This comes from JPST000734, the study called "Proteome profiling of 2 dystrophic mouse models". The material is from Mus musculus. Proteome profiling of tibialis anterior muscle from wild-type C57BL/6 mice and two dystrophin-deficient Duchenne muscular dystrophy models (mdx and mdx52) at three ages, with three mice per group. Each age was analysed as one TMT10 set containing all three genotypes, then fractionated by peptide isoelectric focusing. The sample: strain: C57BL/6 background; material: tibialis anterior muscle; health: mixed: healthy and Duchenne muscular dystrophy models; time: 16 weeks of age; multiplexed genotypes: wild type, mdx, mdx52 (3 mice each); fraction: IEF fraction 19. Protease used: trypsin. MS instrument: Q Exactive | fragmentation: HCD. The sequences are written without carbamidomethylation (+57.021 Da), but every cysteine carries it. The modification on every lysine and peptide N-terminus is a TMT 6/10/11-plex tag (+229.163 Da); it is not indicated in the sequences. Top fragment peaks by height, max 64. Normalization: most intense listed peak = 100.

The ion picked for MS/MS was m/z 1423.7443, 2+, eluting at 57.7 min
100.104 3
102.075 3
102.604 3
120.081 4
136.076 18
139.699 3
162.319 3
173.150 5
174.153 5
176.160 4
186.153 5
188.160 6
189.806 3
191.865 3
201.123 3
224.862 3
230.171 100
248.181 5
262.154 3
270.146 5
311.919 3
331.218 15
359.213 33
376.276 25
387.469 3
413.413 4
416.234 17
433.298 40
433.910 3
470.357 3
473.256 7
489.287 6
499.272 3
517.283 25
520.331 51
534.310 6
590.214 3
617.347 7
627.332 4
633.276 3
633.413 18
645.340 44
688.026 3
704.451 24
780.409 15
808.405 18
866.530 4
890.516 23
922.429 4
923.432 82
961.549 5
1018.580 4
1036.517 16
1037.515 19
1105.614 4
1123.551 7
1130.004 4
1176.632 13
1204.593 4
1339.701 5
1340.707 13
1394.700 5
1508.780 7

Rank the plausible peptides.
- EGTQYDLSVTALYASGAGEALSGK	99%

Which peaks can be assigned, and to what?
136.08: imm. Y | 201.12: int. LS | 230.17: intact tag | 331.22: a1 | 359.21: b1 | 376.28: y1 | 416.23: b2 | 433.30: y2 | 489.29: a3 | 499.27: b3-18 | 517.28: b3 | 520.33: y3 | 617.35: a4 | 627.33: b4-18 | 633.41: y4 | 645.34: b4 | 704.45: y5 | 780.41: a5 | 808.41: b5 | 890.52: y7 | 923.43: b6 | 961.55: y8 | 1018.58: y9 | 1036.52: b7 | 1037.52: b7 isotope | 1105.61: y10 | 1123.55: b8 | 1176.63: y11 | 1339.70: y12 | 1394.70: b11

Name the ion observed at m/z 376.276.
m/z 376.276 is assigned as y1, that is, the last residue (K), charge 1+.

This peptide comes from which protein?
Collagen alpha-1(XII) chain (Col12a1, Q60847), residues 875 to 898.

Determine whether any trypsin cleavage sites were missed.
Count: 0.